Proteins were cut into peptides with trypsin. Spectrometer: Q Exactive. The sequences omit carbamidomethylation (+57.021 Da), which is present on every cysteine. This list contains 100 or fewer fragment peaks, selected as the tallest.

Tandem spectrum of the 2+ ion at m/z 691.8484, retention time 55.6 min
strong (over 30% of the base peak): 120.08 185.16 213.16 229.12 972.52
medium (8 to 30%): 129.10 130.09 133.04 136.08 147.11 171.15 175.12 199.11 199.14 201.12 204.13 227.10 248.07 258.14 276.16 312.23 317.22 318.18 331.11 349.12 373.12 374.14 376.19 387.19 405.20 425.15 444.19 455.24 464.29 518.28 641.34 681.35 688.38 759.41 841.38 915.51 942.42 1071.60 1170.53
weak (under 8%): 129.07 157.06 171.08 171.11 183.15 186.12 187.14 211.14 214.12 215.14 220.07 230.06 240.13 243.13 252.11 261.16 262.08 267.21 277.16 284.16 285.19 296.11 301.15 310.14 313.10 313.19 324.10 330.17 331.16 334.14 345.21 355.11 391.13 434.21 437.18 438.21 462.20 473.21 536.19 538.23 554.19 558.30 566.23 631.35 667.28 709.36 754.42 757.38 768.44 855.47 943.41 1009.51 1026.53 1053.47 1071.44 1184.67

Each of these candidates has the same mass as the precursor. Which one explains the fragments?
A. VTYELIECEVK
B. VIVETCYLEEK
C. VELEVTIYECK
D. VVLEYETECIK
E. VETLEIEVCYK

B fits best. Matched ions (b and y): 2 for A, 10 for B, 2 for C, 4 for D and 3 for E.

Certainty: firm, 99%
Ion assignments: y1-H2O 129.10, y1-NH3 130.09, C(cam) immonium 133.04, Y immonium 136.08, y1 147.11, a2 185.16, b2 213.16, y2-H2O 258.14, y2 276.16, b3 312.23, int(VET) 330.17, int(ETC-H2O) 373.12, y3-H2O 387.19, int(ETC) 391.13, y3 405.20, int(TCY) 425.15, y4 518.28, int(TCYL) 538.23, int(ETCY) 554.19, y5 681.35, y6 841.38, y7 942.42, y9 1170.53